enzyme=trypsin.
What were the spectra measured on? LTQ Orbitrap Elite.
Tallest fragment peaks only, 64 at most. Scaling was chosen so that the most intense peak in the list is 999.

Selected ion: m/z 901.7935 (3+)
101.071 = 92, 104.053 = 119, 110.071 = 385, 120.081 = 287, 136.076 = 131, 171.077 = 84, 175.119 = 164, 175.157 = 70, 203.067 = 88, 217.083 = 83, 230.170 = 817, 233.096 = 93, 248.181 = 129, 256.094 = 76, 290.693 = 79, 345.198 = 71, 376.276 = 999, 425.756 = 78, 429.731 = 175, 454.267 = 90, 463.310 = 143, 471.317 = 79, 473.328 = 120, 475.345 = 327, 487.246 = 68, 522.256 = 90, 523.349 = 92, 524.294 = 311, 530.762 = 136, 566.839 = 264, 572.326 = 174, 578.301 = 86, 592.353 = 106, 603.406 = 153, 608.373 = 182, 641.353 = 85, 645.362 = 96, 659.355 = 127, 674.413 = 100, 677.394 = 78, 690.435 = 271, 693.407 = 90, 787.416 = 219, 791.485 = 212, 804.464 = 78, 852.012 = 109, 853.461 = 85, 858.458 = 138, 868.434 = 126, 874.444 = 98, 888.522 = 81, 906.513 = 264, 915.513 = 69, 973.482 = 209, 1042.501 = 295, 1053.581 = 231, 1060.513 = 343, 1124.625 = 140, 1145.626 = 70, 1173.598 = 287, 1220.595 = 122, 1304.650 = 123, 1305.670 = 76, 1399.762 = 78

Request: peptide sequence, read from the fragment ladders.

Precursor m/z 901.7935 at 3+ works out to 2702.359 Da neutral mass.

y ladder from the C-terminus, baseline water + proton = 19.018:
y1 376.276: +357.258 = K(+229.16)
y2 475.345: +99.069 = V
y3 603.406: +128.061 = Q
y4 690.435: +87.029 = S
y5 791.485: +101.050 = T
y6 906.513: +115.028 = D
y7 1053.581: +147.068 = F
y8 1124.625: +71.044 = A
Between the last y ion and the whole peptide (MH+): 1578.74 = an unassigned stretch

Reading from the N-terminal end, the b series starts at a proton (1.007):
b1 345.198: +344.191 = D with the terminal +229.16
b3 572.326: +227.128 = a gap that fits A + R, or L/I + N, or Q + V (order open)
b4 659.355: +87.029 = S
b5 787.416: +128.061 = Q
b6 858.458: +71.042 = A
b7 973.482: +115.024 = D
b8 1060.513: +87.031 = S
b9 1173.598: +113.085 = L/I
b10 1304.650: +131.052 = M

The complement of y 1124.625 lies 275.10 from b 1304.650: a gap that fits M(+15.99) + Q (order open)

Result: (tmt)-D<227.128>SQADSLM<275.10>AFDTSQVK(tmt), incomplete where a mass is shown. Leu and Ile weigh the same, so both are written L.

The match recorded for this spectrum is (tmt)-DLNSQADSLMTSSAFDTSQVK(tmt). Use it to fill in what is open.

- LN: calculated 227.127, observed 227.128
- TSS: calculated 275.112, observed 275.10
The whole peptide comes to 2702.347 Da, against 2702.359 measured.

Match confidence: near certain
Matched peaks: 101.071 is Imm-Q | 104.053 is Imm-M | 120.081 is Imm-F | 203.067 is int(DS) | 217.083 is int(DT) | 230.170 is tag ion | 233.096 is int(MT) | 345.198 is b(1)+ | 376.276 is y(1)+ | 475.345 is y(2)+ | 572.326 is b(3)+ | 603.406 is y(3)+ | 641.353 is b(4)-H2O+ | 659.355 is b(4)+ | 690.435 is y(4)+ | 787.416 is b(5)+ | 791.485 is y(5)+ | 858.458 is b(6)+ | 906.513 is y(6)+ | 973.482 is b(7)+ | 1042.501 is b(8)-H2O+ | 1053.581 is y(7)+ | 1060.513 is b(8)+ | 1124.625 is y(8)+ | 1173.598 is b(9)+ | 1304.650 is b(10)+